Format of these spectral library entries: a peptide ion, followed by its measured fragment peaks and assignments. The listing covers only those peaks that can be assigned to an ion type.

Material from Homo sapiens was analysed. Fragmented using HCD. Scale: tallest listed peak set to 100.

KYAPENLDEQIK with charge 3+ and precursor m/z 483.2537
  129.102 | 27% <y1-H2O>
  130.087 | 16% <y1-NH3>
  136.076 | 8% <imm(Y)>
  147.113 | 25% <y1>
  169.098 | 3% <AP internal>
  199.108 | 6% <PE-CO internal>
  217.082 | 7% <DE-CO internal>
  227.103 | 15% <PE internal>
  240.098 | 8% <EQ-H2O internal>
  245.078 | 12% <DE internal>
  258.108 | 9% <EQ internal>
  260.197 | 21% <y2>
  274.155 | 4% <b2-H2O>
  292.166 | 8% <b2>
  323.135 | 4% <PEN-H2O internal>
  335.209 | 4% <a3>
  341.146 | 20% <PEN internal>
  345.191 | 17% <b3-H2O>
  346.174 | 6% <b3-NH3>
  363.203 | 56% <b3>
  370.246 | 10% <y3-H2O>
  371.229 | 12% <y3-NH3>
  373.136 | 31% <DEQ internal>
  388.256 | 9% <y3>
  412.183 | 4% <APEN internal>
  442.243 | 6% <b4-H2O>
  460.258 | 18% <b4>
  486.218 | 7% <LDEQ internal>
  499.288 | 21% <y4-H2O>
  517.300 | 44% <y4>
  589.298 | 36% <b5>
  614.313 | 7% <y5-H2O>
  632.326 | 100% <y5>
  685.335 | 6% <b6-H2O>
  686.315 | 19% <b6-NH3>
  703.341 | 48% <b6>
  745.411 | 21% <y6>
  859.449 | 14% <y7>
How sure: very high

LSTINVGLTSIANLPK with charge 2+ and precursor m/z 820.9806
  129.102 | 23% <y1-H2O>
  147.113 | 14% <y1>
  173.128 | 12% <a2>
  183.113 | 8% <b2-H2O>
  201.124 | 12% <b2>
  226.154 | 5% <y2-H2O>
  244.166 | 27% <y2>
  284.161 | 48% <b3-H2O>
  302.171 | 12% <b3>
  327.201 | 9% <INV internal>
  329.182 | 10% <TIN internal>
  542.330 | 14% <y5>
  843.495 | 23% <y8>
  956.574 | 13% <y9>
  1013.602 | 100% <y10>
  1226.712 | 41% <y12>
How sure: very high

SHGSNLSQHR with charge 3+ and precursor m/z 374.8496
  110.071 | 16% <imm(H)>
  156.592 | 4% <y2 2+>
  167.092 | 6% <HG-CO internal>
  175.118 | 34% <y1>
  195.087 | 8% <HG internal>
  197.103 | 11% <a2>
  207.087 | 4% <b2-H2O>
  212.107 | 5% <y3-NH3 2+>
  225.097 | 59% <b2>
  259.102 | 6% <GSN internal>
  264.137 | 11% <y4 2+>
  282.118 | 8% <b3>
  290.128 | 4% <b6-NH3 2+>
  294.166 | 4% <y2-H2O>
  295.149 | 4% <y2-NH3>
  312.177 | 36% <y2>
  320.679 | 5% <y5 2+>
  345.839 | 16% <y9 3+>
  368.846 | 4% <prec-H2O 3+>
  377.700 | 3% <y6 2+>
  396.161 | 10% <HGSN internal>
  421.216 | 4% <y7 2+>
  422.224 | 7% <y3-H2O>
  423.207 | 14% <y3-NH3>
  440.235 | 58% <y3>
  440.721 | 5% <y8-H2O 2+>
  449.726 | 18% <y8 2+>
  455.199 | 5% <a5>
  465.183 | 21% <b5-H2O>
  483.193 | 67% <b5>
  509.253 | 11% <y4-H2O>
  510.242 | 17% <y4-NH3>
  527.267 | 100% <y4>
  568.282 | 4% <a6>
  578.267 | 5% <b6-H2O>
  596.277 | 21% <b6>
  640.350 | 10% <y5>
  665.299 | 4% <b7-H2O>
  754.394 | 4% <y6>
How sure: very high